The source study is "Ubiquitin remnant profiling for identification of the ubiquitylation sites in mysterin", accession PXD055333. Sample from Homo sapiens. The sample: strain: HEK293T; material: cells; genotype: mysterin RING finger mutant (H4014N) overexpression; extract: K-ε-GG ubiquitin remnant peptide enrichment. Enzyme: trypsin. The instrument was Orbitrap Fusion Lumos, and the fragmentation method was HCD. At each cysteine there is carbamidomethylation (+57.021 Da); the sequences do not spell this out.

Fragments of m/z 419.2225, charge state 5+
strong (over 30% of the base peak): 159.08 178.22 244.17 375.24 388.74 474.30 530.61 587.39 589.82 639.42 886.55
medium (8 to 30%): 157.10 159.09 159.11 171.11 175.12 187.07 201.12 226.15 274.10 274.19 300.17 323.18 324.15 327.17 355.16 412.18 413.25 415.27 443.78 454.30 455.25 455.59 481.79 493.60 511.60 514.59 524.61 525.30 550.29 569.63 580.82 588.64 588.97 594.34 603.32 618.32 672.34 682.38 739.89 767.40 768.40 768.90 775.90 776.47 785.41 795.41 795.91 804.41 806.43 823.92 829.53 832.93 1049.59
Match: GITGVEDK[+114.0429]ESWHGKPLPK (prob. 0.99)
Modified residues: a diglycine remnant of ubiquitin on K8; Chemical formula: C93H146N26O29; Precursor error: +0.6 ppm; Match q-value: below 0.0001; Protein: Transketolase (TKT, P29401); Residues the ladder does not order: G1-I2, T3-G4, D7-K8, G13-K14, P15-L16, P17-K18
Peak identities:
| m/z | ion |
|---|---|
| 159.09 | imm. W |
| 171.11 | b(2) |
| 226.15 | y(2)-18 |
| 244.17 | y(2) |
| 323.18 | int. HGK |
| 388.74 | y(7)^2 |
| 454.30 | y(4) |
| 481.79 | y(8)^2 |
| 525.30 | y(9)^2 |
| 580.82 | y(10)-18^2 |
| 588.64 | y(14)^3 |
| 589.82 | y(10)^2 |
| 639.42 | y(6) |
| 768.40 | y(12)^2 |
| 768.90 | y(12)^2 M+1 |
| 823.92 | y(13)-18^2 |
| 832.93 | y(13)^2 |
| 1049.59 | y(9) |